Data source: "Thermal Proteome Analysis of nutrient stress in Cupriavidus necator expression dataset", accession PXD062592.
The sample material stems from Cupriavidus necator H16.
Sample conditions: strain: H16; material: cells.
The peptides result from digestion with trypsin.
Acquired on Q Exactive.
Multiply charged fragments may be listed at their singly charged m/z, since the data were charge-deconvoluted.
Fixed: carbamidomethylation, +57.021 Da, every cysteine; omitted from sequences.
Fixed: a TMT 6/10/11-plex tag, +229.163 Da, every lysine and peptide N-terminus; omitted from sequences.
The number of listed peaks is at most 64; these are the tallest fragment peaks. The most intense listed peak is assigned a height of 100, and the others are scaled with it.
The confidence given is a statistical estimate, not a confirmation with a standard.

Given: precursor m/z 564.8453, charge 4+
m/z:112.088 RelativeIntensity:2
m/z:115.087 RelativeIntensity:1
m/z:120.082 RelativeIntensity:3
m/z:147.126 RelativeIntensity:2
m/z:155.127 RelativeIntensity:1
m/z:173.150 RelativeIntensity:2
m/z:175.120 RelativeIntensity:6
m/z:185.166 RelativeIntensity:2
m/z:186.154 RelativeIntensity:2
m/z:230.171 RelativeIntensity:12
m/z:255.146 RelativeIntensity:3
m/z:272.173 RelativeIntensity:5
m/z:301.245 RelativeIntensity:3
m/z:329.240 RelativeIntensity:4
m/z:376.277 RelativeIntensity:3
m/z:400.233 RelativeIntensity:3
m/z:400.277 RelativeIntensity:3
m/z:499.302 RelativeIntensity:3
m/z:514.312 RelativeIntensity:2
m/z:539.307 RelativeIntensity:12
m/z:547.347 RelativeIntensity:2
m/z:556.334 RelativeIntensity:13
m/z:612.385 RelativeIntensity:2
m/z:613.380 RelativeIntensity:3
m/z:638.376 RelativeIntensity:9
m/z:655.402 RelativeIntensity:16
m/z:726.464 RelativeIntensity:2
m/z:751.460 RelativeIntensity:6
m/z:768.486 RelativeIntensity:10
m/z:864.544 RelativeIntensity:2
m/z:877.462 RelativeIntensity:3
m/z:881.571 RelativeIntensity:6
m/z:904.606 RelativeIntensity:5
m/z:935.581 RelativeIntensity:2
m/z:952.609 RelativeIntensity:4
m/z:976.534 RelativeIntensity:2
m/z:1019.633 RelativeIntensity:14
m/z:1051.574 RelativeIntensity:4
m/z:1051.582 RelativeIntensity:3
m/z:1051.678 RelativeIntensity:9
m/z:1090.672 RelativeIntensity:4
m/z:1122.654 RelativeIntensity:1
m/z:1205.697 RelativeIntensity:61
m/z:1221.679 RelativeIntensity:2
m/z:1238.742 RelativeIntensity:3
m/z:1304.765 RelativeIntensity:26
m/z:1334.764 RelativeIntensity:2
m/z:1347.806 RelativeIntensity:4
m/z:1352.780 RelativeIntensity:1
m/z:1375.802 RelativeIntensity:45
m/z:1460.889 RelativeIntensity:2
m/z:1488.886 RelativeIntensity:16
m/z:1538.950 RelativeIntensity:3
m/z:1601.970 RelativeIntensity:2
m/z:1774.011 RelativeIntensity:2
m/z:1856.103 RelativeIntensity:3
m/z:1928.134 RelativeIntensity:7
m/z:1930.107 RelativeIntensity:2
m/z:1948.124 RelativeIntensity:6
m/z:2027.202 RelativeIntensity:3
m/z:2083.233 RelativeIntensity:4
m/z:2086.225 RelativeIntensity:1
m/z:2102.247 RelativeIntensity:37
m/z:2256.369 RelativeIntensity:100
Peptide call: VAFKDADVALLVGARPR
Assignment confidence: 99%
PTMs: only the fixed ones
Elemental formula: C97[13C]8H176N26[15N]2O26
Precursor error: +0.1 ppm
Explained intensity: 80%
From protein: Malate dehydrogenase (mdh, Q0K8F5)
Species: Cupriavidus necator
Neutral mass: 2255.352 Da
Assigned peaks:
175.120 y1
272.173 y2
556.334 y5
655.402 y6
768.486 y7
881.571 y8
952.609 y9
1051.678 y10
1352.780 y13
1928.134 y16
329.240 b1
400.277 b2
547.347 b3
904.606 b4
1019.633 b5
1090.672 b6
1205.697 b7
1304.765 b8
1375.802 b9
1488.886 b10
1601.970 b11
255.146 y2-NH3
539.307 y5-NH3
638.376 y6-NH3
751.460 y7-NH3
864.544 y8-NH3
935.581 y9-NH3
1334.764 y13-H2O
301.245 a1
1347.806 a9
1460.889 a10
2256.369 p
112.088 R-NH3 immonium
120.082 F immonium
230.171 intact tag